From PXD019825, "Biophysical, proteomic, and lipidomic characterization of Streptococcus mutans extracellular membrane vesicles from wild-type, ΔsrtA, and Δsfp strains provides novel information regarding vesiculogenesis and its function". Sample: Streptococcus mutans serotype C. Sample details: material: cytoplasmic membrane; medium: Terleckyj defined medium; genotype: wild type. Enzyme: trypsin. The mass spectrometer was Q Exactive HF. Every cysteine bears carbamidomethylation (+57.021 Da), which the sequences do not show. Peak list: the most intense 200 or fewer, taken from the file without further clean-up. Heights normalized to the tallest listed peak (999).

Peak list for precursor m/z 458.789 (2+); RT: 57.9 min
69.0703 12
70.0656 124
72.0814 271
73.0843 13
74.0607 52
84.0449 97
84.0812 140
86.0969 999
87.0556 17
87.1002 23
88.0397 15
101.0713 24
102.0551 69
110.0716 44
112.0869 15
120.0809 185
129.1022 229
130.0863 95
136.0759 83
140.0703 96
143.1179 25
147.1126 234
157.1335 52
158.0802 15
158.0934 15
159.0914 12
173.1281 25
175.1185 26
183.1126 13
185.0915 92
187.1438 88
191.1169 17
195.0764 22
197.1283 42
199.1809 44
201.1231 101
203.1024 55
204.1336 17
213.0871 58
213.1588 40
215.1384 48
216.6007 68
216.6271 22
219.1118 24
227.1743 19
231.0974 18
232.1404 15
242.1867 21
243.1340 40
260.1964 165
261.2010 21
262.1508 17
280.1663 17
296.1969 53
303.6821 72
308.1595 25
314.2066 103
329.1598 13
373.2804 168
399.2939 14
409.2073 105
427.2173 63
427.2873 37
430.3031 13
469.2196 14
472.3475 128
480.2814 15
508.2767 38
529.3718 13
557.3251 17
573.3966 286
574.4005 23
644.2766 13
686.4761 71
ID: ETLTVLLK, almost certain, 99%
Monoisotopic mass: 915.5641 Da; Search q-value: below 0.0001; Protein match: ATP-grasp domain-containing protein (IGS65_007910, A0AAX1K1I8); Residues: 17-24; Neutral mass: 915.563 Da; Order not shown by the fragments: E1-T2
Assigned peaks:
72.0814  imm V
73.0843  imm V isotope
74.0607  imm T
84.0449  imm E-H2O
84.0812  imm K-NH3
86.0969  imm L/I
87.1002  imm L/I isotope
102.0551  a(1)+
129.1022  y(1)-H2O+
130.0863  y(1)-NH3+
147.1126  y(1)+
173.1281  int. TV-CO
183.1126  int. TV-H2O
187.1438  int. TL-CO
197.1283  int. TL-H2O
199.1809  int. LL-CO
201.1231  int. TV
203.1024  a(2)+
213.0871  b(2)-H2O+
213.1588  int. VL
215.1384  int. TL
227.1743  int. LL
231.0974  b(2)+
242.1867  y(2)-H2O+
260.1964  y(2)+
261.2010  y(2)+ isotope
296.1969  int. LTV-H2O
314.2066  int. LTV
373.2804  y(3)+
427.2173  b(4)-H2O+
472.3475  y(4)+
573.3966  y(5)+
574.4005  y(5)+ isotope
686.4761  y(6)+